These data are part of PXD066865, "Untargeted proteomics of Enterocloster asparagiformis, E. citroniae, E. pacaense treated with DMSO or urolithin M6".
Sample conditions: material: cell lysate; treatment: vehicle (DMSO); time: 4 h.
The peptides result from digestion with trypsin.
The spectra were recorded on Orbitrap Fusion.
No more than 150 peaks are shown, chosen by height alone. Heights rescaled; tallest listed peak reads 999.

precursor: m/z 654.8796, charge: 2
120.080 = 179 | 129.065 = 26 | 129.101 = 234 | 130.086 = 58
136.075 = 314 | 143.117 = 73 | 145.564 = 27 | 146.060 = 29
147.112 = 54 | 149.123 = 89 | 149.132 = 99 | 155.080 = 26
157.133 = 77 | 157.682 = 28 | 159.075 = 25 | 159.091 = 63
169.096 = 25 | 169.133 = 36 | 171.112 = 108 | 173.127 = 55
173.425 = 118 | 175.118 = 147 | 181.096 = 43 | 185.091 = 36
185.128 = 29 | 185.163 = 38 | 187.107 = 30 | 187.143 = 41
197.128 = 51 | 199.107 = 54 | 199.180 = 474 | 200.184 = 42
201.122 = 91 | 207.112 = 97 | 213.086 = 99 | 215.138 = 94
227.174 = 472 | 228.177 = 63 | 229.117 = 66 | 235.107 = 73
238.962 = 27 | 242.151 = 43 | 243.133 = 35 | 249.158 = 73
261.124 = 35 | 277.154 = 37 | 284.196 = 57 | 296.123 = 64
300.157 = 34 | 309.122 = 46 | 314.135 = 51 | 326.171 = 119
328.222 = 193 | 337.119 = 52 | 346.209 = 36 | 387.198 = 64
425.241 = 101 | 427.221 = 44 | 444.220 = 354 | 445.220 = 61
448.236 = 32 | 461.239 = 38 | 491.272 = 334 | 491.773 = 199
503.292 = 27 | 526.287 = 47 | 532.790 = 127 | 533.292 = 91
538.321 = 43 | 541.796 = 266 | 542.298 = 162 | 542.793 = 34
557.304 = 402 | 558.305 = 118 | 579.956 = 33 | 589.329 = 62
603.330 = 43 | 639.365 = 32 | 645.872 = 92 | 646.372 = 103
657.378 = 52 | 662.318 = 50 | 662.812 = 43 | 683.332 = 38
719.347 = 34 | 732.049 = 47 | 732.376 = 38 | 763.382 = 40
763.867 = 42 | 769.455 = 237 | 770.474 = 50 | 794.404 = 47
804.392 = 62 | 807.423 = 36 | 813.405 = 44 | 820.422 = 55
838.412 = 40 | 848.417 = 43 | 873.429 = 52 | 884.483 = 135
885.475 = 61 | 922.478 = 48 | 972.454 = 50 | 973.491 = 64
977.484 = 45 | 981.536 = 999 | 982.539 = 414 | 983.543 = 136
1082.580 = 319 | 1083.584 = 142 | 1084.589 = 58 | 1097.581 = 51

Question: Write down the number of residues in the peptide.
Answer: Its length is 12 residues.

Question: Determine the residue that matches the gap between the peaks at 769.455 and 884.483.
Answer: Observed 115.028, residue mass 115.027, matched to aspartate (D).

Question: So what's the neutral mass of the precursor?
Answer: Subtract 1.00728 from the m/z and multiply the result by 2: 1307.745 Da.

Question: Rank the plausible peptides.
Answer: LLTPDLVLGPDR 99%

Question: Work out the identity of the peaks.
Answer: int. LG-CO = 143.117, int. GP = 155.080, int. LG = 171.112, y1 = 175.118, int. TP-H2O = 181.096, int. PD-CO = 185.091, int. LT-CO = 187.143, int. LT-H2O = 197.128, int. TP = 199.107, a2 = 199.180, a2+i = 200.184, int. DL-CO = 201.122, int. PD = 213.086, int. LT = 215.138, b2 = 227.174, b2+i = 228.177, int. DL = 229.117, int. TPD-H2O = 296.123, int. TPD = 314.135, int. PDL = 326.171, b3 = 328.222, y3 = 387.198, int. PDLV = 425.241, int. LTPD = 427.221, y4 = 444.220, y4+i = 445.220, y9²⁺ = 491.272, y9²⁺+i = 491.773, y10-H2O²⁺ = 532.790, y10-H2O²⁺+i = 533.292, int. PDLVL = 538.321, y10²⁺ = 541.796, y10²⁺+i = 542.298, y5 = 557.304, y5+i = 558.305, y11-H2O²⁺ = 589.329, prec-H2O²⁺ = 645.872, prec-NH3²⁺ = 646.372, y7 = 769.455, y8 = 884.483, y9 = 981.536, y9+i = 982.539, y9+2i = 983.543, y10 = 1082.580, y10+i = 1083.584, y10+2i = 1084.589

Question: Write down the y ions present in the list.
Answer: y1, y3, y4, y5, y7, y8, y9 and y10.

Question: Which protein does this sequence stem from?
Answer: Putative ribonuclease Z (CLOSTASPAR_00916, C0CVB3, [Clostridium] asparagiforme), residues 185 to 196.

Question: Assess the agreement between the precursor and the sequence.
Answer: A theoretical m/z of 654.8797 puts the error at -0.2 ppm.

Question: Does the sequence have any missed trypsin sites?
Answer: There are none.